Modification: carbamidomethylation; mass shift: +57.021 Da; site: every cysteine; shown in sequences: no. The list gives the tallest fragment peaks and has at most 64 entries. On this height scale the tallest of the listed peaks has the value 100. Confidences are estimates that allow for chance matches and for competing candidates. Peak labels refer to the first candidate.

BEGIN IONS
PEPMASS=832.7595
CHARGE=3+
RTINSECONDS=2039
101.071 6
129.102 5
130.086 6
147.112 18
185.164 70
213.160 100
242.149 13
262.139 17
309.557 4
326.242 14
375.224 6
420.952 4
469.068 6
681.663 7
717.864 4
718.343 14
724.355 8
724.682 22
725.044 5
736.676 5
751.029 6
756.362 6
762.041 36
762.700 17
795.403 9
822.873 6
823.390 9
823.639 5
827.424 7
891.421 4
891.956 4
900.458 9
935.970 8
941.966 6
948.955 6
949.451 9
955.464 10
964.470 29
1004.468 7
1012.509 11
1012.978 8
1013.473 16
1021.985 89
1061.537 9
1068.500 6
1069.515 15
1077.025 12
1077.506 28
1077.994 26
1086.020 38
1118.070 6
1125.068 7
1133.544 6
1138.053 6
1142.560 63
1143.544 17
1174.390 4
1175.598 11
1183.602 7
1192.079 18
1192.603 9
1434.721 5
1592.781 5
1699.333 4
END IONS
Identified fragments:
m/z 147.112: y1 +K
m/z 262.139: y2 +D
m/z 375.224: y3 +I
m/z 1434.721: y11
m/z 717.864: y11++
m/z 900.458: y14++ +HEV
m/z 935.970: y15++ +A
m/z 964.470: y16++ +G
m/z 1021.985: y17++ +N[Deamidated]
m/z 1086.020: y18++ +Q
m/z 1142.560: y19++ +L
m/z 762.041: y19+++
m/z 1192.079: y20++ +V
m/z 213.160: b2 +IV
m/z 326.242: b3 +L
m/z 1061.537: b18++
m/z 1118.070: b19++ +I
m/z 1175.598: b20++ +D
m/z 129.102: y1-H2O
m/z 130.086: y1-NH3
m/z 823.390: y13-NH3++
m/z 955.464: y16-H2O++
m/z 1012.978: y17-H2O++
m/z 1013.473: y17-NH3++
m/z 1077.025: y18-H2O++
m/z 1077.506: y18-NH3++
m/z 1133.544: y19-H2O++
m/z 1183.602: y20-NH3++
m/z 1192.603: b11-NH3
m/z 185.164: a2
m/z 242.149: int(LQ)
m/z 101.071: Q immonium
Interpretation: IVLQN[Deamidated]GAHEVFNHREVNYIDK (98%)
Modified residues: deamidation on N5
Calculated monoisotopic mass: 2495.2557 Da
Precursor mass error: +0.4 ppm
Matched intensity: 72%
Protein match: Quinone oxidoreductase (CRYZ, Q08257)
Location: 188-208
Taxon: Homo sapiens

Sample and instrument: This one is from Homo sapiens. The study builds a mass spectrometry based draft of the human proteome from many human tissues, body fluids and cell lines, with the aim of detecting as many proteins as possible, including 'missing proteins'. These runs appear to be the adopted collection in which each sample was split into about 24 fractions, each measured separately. The proteins were cleaved with trypsin. Fragmentation used: HCD.